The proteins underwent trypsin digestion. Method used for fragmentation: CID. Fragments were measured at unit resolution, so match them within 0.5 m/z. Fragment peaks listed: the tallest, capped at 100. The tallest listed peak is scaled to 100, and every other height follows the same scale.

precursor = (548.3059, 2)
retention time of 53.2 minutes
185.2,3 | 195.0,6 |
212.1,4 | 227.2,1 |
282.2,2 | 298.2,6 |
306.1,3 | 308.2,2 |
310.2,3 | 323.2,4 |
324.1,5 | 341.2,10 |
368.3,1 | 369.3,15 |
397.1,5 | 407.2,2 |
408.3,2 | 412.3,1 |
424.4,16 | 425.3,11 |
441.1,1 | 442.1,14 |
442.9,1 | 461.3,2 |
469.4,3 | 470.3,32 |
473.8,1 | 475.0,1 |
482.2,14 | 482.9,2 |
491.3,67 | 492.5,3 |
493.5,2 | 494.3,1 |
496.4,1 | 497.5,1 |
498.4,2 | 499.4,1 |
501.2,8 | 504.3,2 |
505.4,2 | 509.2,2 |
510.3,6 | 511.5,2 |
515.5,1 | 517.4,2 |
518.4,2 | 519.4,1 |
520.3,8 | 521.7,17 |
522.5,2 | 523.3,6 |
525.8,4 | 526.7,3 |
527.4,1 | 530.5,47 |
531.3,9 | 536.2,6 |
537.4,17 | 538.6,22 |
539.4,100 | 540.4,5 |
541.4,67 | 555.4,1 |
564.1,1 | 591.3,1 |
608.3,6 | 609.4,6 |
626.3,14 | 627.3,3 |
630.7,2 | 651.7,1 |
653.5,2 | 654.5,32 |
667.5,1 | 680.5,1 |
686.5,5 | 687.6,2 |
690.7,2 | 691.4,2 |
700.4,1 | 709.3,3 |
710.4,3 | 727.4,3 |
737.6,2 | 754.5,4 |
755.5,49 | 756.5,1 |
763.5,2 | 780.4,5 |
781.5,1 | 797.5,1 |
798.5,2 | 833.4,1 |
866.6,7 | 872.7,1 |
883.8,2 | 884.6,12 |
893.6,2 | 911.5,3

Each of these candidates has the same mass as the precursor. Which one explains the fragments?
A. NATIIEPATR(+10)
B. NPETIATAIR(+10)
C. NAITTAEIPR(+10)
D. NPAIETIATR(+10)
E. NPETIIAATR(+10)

Select B (NPETIATAIR(+10)). Number of matched b and y ions: 3 for A, 17 for B, 7 for C, 11 for D and 12 for E.

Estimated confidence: confident, 99%
Ions assigned: {"y1": 185.2, "y2": 298.2, "y3": 369.3, "y4": 470.3, "y5": 541.4, "y6": 654.5, "y7": 755.5, "y8": 884.6, "y9²⁺": 491.3, "b2": 212.1, "b3": 341.2, "b4": 442.1, "b6": 626.3, "b7": 727.4, "b9": 911.5, "y5-H2O": 523.3, "y8-H2O": 866.6, "y9-H2O²⁺": 482.2, "b2-NH3": 195.0, "b3-H2O": 323.2, "b3-NH3": 324.1, "b5-H2O": 537.4, "b6-H2O": 608.3, "b6-NH3": 609.4, "b7-H2O": 709.3, "b8-H2O": 780.4, "parent-H2O²⁺": 539.4, "b6 M+1": 627.3, "y7 M+1": 756.5}